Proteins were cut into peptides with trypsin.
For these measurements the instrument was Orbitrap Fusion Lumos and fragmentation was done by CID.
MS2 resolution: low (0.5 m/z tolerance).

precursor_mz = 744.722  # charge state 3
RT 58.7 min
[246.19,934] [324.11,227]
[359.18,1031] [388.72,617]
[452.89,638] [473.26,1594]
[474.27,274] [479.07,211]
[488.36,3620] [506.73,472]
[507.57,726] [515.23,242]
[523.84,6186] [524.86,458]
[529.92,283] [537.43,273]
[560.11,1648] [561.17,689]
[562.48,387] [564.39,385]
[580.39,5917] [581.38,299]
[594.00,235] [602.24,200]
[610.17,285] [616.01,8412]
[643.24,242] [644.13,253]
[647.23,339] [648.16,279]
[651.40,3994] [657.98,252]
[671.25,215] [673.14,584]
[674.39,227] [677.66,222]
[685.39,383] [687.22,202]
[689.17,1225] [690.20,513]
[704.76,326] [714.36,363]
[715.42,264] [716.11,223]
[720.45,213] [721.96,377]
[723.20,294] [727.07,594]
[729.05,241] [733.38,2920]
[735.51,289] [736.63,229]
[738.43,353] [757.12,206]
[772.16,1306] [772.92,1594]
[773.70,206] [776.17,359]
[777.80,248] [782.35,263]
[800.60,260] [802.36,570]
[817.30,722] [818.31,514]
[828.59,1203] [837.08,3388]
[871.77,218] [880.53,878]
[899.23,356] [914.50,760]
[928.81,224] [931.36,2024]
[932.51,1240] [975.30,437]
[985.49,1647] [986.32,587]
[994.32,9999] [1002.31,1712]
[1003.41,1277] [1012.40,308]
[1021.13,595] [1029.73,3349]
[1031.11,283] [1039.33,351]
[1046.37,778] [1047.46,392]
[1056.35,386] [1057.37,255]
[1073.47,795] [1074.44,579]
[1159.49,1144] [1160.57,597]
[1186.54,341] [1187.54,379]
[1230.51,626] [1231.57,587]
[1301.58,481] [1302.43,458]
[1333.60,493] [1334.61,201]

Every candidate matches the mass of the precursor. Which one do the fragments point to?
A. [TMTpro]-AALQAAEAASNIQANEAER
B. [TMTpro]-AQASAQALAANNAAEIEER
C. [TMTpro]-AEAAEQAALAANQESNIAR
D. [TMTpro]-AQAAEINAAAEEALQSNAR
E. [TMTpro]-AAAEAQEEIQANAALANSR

Option: C; peptide: [TMTpro]-AEAAEQAALAANQESNIAR.

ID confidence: very high, 99%
Fragment matches:
ion	m/z
b17^2	994.32
b10^2	616.01
b8^2	523.84
b9^2	580.39
b11^2	651.40
b7^2	488.36
b14^2	837.08
b18^2	1029.73
y8	931.36
y9	1002.31
y5	560.11
y4	473.26
b13^2	772.16
y9 13C	1003.41
y8 13C	932.51
y6	689.17
b9	1159.49
y3	359.18
y2	246.19
b15^2	880.53
y10	1073.47
b8	1046.37
y7	817.30
y5 13C	561.17
b10	1230.51
b9 13C	1160.57
b10 13C	1231.57
y10 13C	1074.44
y6 13C	690.20
b11	1301.58
b11 13C	1302.43
b7	975.30
b8 13C	1047.46
y11	1186.54
b4	647.23
y4 13C	474.27